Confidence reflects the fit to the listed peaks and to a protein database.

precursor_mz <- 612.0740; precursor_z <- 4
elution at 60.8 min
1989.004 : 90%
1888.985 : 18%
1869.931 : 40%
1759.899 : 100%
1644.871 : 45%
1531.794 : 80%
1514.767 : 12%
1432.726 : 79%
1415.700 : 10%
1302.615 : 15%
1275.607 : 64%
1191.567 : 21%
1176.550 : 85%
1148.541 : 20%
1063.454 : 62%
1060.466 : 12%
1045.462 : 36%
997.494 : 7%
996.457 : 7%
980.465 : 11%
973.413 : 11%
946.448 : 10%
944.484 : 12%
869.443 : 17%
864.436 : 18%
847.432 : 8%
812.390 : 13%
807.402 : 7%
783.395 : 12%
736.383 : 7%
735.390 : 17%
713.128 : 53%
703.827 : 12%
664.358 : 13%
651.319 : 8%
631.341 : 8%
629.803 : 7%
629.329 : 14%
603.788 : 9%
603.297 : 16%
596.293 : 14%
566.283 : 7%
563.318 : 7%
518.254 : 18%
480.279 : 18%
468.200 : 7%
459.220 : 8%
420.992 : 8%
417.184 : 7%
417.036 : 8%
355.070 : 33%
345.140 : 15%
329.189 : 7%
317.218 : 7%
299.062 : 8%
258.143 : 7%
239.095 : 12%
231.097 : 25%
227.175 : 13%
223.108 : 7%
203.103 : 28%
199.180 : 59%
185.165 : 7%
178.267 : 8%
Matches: {"IITETQDIVLQH[+57.0215]QTHINEQK": "90%"}
Share of listed intensity explained: 52% | Bonds covered: 12 of 19 | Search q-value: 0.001 | Protein: Uncharacterized protein (g.14810, A0A1B6EMM2) | Location: 19-38 | Observed mass: 2444.267 Da
Fragment ions: a2 = 199.180, internal TE-CO = 203.103, b2 = 227.175, internal TE = 231.097, y2-NH3 = 258.143, internal TQD = 345.140, y4 = 518.254, y9++ = 596.293, y5 = 631.341, y10-H2O++ = 651.319, b7-H2O = 783.395, y7 = 869.443, y15++ = 944.484, y8-NH3 = 980.465, y8 = 997.494, y9 = 1191.567, y10-NH3 = 1302.615, y11-NH3 = 1415.700, y11 = 1432.726, y12-NH3 = 1514.767, y12 = 1531.794, y13 = 1644.871, y14 = 1759.899, y15-H2O = 1869.931, y16 = 1989.004

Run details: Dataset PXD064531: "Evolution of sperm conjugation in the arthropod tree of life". Sample details: organism: Cuerna striata; material: spermatostyles (pooled from several males); extract: SDS-PAGE gel slice, in-gel tryptic digest; fraction: gel slice 3. Digestion of the proteins employed trypsin. Run on Orbitrap Fusion Lumos.